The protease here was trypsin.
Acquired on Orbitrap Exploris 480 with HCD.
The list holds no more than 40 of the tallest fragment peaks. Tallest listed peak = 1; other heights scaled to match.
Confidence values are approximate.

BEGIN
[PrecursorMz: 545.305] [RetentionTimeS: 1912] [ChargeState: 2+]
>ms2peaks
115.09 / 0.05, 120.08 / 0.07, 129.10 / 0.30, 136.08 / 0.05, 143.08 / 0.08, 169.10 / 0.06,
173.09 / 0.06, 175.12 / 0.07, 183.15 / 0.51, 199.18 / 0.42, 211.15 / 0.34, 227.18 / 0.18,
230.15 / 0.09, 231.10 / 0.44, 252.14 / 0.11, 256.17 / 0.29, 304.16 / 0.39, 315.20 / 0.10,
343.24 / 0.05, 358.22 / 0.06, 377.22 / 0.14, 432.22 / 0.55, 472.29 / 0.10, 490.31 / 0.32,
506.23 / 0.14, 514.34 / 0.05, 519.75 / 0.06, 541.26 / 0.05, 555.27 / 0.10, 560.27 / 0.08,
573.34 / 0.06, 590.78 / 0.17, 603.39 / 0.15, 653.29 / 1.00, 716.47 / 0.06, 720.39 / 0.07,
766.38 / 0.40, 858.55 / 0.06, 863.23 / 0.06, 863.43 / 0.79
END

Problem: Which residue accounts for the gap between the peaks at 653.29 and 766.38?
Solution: Difference 113.09, in line with leucine or isoleucine (L/I) (residue mass 113.08).

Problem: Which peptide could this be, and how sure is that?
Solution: LLPLFSDER [almost certain]

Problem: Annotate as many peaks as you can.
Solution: {"y1": 175.12, "y2": 304.16, "y4": 506.23, "y5": 653.29, "y6": 766.38, "y7": 863.43, "y7++": 432.22, "b2": 227.18, "a2": 199.18, "int LP-CO": 183.15, "int LP": 211.15, "int PLF": 358.22, "int PLFSD": 560.27, "immonium F": 120.08}

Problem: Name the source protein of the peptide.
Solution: histidine kinase (C3Y92_04825, A0A4P6HHK2, Solidesulfovibrio carbinolicus), residues 5 to 13.

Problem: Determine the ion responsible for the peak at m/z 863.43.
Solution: Peak m/z 863.43 -> y7: the last 7 residues (PLFSDER), charge 1+.

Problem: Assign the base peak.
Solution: mz=653.29; ion=y5; description=the last 5 residues (FSDER), charge 1+

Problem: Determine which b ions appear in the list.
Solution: b2.